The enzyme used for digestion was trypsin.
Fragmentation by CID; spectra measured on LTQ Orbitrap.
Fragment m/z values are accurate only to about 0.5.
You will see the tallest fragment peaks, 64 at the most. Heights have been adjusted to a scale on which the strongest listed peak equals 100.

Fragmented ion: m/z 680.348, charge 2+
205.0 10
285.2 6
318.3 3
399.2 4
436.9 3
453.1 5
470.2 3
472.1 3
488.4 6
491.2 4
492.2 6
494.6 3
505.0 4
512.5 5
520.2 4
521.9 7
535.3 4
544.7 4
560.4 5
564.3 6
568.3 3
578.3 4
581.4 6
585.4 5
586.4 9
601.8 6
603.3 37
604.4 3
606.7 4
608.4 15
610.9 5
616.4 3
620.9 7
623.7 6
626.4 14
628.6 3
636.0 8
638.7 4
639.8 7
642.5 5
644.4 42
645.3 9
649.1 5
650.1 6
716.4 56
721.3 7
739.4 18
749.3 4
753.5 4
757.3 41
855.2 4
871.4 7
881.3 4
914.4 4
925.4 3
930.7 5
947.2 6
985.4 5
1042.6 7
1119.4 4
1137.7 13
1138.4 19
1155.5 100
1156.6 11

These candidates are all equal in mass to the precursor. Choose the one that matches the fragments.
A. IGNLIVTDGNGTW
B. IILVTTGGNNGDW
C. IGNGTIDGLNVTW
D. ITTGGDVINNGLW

D.

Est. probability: 0.99
Marked peaks: [(1155.5, "b12"), (716.4, "y6"), (644.4, "b7"), (757.3, "b8"), (603.3, "y5"), (1138.4, "b12-NH3"), (739.4, "b8-H2O"), (626.4, "b7-H2O"), (1137.7, "b12-H2O"), (1156.6, "b12 isotope"), (205.0, "y1"), (645.3, "b7 isotope"), (586.4, "y5-NH3"), (1042.6, "b11"), (871.4, "b9"), (985.4, "b10"), (472.1, "y4-NH3"), (318.3, "y2"), (604.4, "y5 isotope")]